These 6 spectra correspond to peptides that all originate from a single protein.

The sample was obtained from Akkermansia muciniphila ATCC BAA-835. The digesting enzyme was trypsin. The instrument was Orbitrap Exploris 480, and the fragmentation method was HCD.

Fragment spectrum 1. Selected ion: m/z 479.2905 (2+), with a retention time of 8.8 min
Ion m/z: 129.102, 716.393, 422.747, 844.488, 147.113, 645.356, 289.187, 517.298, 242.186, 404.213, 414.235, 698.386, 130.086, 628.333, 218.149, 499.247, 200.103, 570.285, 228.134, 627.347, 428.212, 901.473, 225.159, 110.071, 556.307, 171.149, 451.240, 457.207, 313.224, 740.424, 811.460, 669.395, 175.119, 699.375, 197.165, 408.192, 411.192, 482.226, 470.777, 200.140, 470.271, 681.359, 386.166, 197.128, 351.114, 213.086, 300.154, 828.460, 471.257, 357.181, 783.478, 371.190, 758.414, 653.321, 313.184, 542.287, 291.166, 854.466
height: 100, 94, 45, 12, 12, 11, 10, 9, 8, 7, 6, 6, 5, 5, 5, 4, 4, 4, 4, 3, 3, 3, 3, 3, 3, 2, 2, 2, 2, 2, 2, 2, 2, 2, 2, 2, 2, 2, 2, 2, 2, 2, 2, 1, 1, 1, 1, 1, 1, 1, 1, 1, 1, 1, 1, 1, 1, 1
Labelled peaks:
y1 +K 147.11
y2 +A 218.15
y3 +A 289.19
y4 +D 404.21
y5 +I 517.30
y6 +Q 645.36
y7 +A 716.39
y8 +K 844.49
y8^2 422.75
b2 +IK 242.19
b3 +A 313.22
b6 +QID 669.40
b7 +A 740.42
b8 +A 811.46
y1-18 129.10
y1-17 130.09
y2-18 200.14
y6-18 627.35
y6-17 628.33
y7-18 698.39
y8-17^2 414.24
b2-17 225.16
p-17^2 470.78
AQ internal 200.10
IDA internal 300.15
AQI internal 313.18
IDAA internal 371.19
AQID internal 428.21
Top candidate: IKAQIDAAK (confidence 99%)

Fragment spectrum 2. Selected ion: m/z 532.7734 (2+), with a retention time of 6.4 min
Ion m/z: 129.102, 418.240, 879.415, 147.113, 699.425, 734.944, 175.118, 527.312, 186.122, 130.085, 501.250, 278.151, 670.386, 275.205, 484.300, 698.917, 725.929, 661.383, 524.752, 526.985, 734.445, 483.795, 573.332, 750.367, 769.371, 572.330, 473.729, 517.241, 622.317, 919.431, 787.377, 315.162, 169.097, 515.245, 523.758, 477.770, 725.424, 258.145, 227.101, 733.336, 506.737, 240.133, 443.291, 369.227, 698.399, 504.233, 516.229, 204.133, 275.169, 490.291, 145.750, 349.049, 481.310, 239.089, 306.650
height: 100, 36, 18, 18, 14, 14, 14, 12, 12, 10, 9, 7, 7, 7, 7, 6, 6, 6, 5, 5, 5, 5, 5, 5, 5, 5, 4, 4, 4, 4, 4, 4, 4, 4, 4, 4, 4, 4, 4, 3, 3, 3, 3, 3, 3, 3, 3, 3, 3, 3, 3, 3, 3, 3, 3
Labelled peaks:
y1 +K 147.11
y2 +M 278.15
y5 +SKE 622.32
y6 +Q 750.37
y7 +E 879.42
b2 +GK 186.12
b3 +E 315.16
b7 787.38
y1-18 129.10
y1-17 130.09
b2-17 169.10
b7-18 769.37
p-18^2 523.76
Top candidate: GKEQSKEMK (confidence 99%)

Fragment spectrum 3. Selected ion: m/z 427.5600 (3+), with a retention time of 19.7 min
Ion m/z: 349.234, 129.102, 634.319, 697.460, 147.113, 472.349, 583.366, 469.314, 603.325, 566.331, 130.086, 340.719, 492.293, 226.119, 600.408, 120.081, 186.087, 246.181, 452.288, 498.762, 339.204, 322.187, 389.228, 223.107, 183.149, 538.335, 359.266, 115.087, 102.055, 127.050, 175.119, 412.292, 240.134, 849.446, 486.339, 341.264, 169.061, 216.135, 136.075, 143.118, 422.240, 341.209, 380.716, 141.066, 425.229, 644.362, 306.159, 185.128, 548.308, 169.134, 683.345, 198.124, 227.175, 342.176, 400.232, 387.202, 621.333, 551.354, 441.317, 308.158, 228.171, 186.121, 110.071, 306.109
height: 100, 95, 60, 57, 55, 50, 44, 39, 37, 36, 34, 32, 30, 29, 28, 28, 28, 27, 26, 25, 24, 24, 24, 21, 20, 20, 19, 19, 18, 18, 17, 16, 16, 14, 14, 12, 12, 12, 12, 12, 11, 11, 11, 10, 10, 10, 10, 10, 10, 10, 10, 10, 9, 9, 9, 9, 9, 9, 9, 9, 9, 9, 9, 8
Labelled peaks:
y1 +K 147.11
y3 +FQ 422.24
y5 +PD 634.32
y7 +SK 849.45
y7^2 425.23
y8^2 +F 498.76
b2 +AN 186.09
y1-18 129.10
y1-17 130.09
b2-17 169.06
immonium F 120.08
Top candidate: ANVFSKPDFQK (confidence 99%)
Apparently also in the isolation window: KVIAGNPQLLVK [z=3] - b2 228.17, y2 246.18, y3 359.27, b4 412.29, b5 469.31, y4 472.35, y5 600.41, y6 697.46

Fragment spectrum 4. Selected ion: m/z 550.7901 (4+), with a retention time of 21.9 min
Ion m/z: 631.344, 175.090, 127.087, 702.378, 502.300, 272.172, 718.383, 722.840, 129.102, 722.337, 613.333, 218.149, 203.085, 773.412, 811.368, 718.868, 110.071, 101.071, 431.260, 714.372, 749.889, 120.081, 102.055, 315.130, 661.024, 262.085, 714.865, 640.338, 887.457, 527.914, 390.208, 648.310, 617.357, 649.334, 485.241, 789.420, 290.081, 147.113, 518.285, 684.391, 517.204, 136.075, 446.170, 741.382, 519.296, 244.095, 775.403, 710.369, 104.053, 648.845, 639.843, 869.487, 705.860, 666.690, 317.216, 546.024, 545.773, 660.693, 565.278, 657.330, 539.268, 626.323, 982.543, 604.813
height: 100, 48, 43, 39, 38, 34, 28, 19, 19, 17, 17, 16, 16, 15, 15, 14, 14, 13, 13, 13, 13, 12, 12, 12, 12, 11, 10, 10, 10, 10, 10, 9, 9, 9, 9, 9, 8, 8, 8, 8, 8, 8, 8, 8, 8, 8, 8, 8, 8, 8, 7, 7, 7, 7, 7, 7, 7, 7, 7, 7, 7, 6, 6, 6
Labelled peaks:
y1 +K 147.11
y2 +A 218.15
y3 +V 317.22
y4 +N 431.26
y5 +A 502.30
y6 +E 631.34
y7 +A 702.38
y8 +A 773.41
y9 +N 887.46
y19^3 666.69
y20^3 +M 710.37
b2 +AM 203.09
b4 +QD 446.17
b5 +A 517.20
b10^2 565.28
b13^2 +ALN 714.37
b14^2 +A 749.89
y1-18 129.10
y6-18 613.33
y10-18 982.54
y17-17^2 869.49
b12-17^2 648.85
b13-17^2 705.86
b14-17^2 741.38
a2 175.09
QDA internal 315.13
immonium Q 101.07
immonium E 102.06
immonium M 104.05
Top candidate: AMQDALKNKEALNAAEANVAK (confidence 99%)

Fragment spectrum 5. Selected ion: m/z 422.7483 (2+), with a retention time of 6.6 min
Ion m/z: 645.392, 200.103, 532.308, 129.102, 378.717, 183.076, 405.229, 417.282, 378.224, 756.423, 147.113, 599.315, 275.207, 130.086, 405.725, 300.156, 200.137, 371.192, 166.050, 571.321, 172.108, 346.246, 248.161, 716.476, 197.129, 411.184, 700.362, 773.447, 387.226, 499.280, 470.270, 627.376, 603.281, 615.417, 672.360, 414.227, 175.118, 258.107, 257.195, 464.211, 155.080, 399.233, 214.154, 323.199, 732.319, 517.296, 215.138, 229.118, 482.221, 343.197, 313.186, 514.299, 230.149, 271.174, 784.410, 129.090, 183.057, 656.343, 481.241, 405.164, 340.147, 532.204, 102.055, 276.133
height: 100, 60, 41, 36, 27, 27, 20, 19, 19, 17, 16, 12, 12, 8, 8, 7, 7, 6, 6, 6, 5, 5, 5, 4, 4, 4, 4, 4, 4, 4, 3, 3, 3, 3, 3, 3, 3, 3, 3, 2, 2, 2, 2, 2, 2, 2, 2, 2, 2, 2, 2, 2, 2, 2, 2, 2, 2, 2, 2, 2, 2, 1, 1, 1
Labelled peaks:
y1 +K 147.11
y2 +K 275.21
y3 +A 346.25
y4 +A 417.28
y5 +D 532.31
y6 +I 645.39
y6^2 323.20
y7 +Q 773.45
y7^2 387.23
b2 +AQ 200.10
b3 +I 313.19
y1-18 129.10
y1-17 130.09
y2-18 257.20
y5-18 514.30
y6-18 627.38
y7-17 756.42
y7-18^2 378.22
y7-17^2 378.72
b2-17 183.08
b4-17 411.18
b5-18 481.24
b5-17 482.22
a2 172.11
AK internal 200.14
ID internal 229.12
DAA internal 258.11
AAK internal 271.17
IDA internal 300.16
IDAA internal 371.19
Top candidate: AQIDAAKK (confidence 99%)
Apparently also in the isolation window: RIEAETK [z=2] - y2 248.16, b3 399.23, b4 470.27, b5 599.32, b6 700.36

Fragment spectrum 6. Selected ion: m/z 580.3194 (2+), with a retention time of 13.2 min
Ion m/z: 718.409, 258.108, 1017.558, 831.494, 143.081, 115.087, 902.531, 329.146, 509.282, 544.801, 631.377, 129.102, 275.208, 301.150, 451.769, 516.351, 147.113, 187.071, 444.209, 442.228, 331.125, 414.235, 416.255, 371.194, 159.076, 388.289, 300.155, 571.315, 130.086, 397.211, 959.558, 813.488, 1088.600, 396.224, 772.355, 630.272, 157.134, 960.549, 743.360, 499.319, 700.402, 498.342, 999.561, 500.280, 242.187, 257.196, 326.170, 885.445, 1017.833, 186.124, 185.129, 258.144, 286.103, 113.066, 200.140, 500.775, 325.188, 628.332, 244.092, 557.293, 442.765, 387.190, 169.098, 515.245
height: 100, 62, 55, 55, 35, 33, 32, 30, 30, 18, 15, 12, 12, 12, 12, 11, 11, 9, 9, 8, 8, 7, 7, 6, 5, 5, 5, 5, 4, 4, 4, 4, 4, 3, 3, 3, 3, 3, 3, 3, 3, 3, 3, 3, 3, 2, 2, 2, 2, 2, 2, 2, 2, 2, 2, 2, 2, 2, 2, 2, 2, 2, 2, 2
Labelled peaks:
y1 +K 147.11
y2 +K 275.21
y3 +L 388.29
y4 +Q 516.35
y5 +D 631.38
y6 +S 718.41
y7 +L 831.49
y8 +A 902.53
y8^2 451.77
y9 +D 1017.56
y9^2 509.28
y10 +A 1088.60
y10^2 544.80
b2 +AA 143.08
b3 +D 258.11
b4 +A 329.15
b5 +L 442.23
y1-18 129.10
y1-17 130.09
y2-18 257.20
y4-18 498.34
y4-17 499.32
y6-18 700.40
y7-18 813.49
y8-18^2 442.77
y9-18^2 500.28
a2 115.09
a4 301.15
a5 414.24
p-18^2 571.32
AL-28 internal 157.13
AD-28 internal 159.08
AL internal 185.13
AD internal 187.07
LK internal 242.19
DQ internal 244.09
DAL internal 300.16
SDQ internal 331.13
ADAL internal 371.19
DALS internal 387.19
LSDQ internal 444.21
Top candidate: AADALSDQLKK (confidence 99%)

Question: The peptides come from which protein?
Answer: Thioredoxin domain (Amuc_0147, B2ULU7).

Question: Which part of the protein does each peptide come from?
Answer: ANVFSKPDFQK (59-69), GKEQSKEMK (85-93), AMQDALKNKEALNAAEANVAK (136-156), AADALSDQLKK (203-213), IKAQIDAAK (308-316), AQIDAAKK (310-317).

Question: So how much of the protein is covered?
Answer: 19% coverage, from 62 of 321 residues.